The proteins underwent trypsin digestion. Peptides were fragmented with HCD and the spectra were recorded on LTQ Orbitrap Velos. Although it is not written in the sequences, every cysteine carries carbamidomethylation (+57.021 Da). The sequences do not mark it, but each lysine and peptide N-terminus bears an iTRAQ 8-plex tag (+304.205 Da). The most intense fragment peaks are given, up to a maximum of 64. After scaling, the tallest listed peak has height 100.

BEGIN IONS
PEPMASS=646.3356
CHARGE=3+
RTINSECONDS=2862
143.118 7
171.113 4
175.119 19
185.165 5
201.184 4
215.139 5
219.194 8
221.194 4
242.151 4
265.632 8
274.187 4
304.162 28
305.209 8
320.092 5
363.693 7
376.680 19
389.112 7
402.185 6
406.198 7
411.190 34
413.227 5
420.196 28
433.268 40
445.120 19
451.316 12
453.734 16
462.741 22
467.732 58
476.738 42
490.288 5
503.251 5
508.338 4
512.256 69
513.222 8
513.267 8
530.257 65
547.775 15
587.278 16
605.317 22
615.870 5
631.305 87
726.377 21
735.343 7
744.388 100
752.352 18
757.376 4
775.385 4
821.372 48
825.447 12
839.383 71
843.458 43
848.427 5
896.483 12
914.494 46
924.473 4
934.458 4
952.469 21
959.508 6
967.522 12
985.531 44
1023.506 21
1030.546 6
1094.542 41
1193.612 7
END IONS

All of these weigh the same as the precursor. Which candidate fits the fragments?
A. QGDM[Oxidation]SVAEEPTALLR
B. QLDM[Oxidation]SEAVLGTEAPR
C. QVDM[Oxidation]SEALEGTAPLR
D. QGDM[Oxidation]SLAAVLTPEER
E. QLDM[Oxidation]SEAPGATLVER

Candidate D: QGDM[Oxidation]SLAAVLTPEER. Series b and y, matched ions: 6 for A, 2 for B, 2 for C, 18 for D and 3 for E.

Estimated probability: 99%
Fragment matches:
- y6+, 744.388
- y5+, 631.305
- b5+, 839.383
- y4+, 530.257
- b5-H2O+, 821.372
- y8+, 914.494
- y9+, 985.531
- y7+, 843.458
- b8+, 1094.542
- b1+, 433.268
- y2+, 304.162
- b3+, 605.317
- b6+, 952.469
- y6-H2O+, 726.377
- b7+, 1023.506
- y1+, 175.119
- b4+, 752.352
- y9-H2O+, 967.522
- y8-H2O+, 896.483
- y7-H2O+, 825.447
- tag ion, 305.209
- y4++, 265.632
- int(AV-CO), 143.118
- y6-H2O++, 363.693
- b9+, 1193.612
- b8-CH4SO+, 1030.546
- b7-CH4SO+, 959.508
- int(LT), 215.139
- y7-H2O++, 413.227
- b2+, 490.288
- int(GDM[Oxidation]), 320.092
- b5-CH4SO+, 775.385
- b6-H2O+, 934.458
- int(AV), 171.113
- a6+, 924.473
- int(AAV), 242.151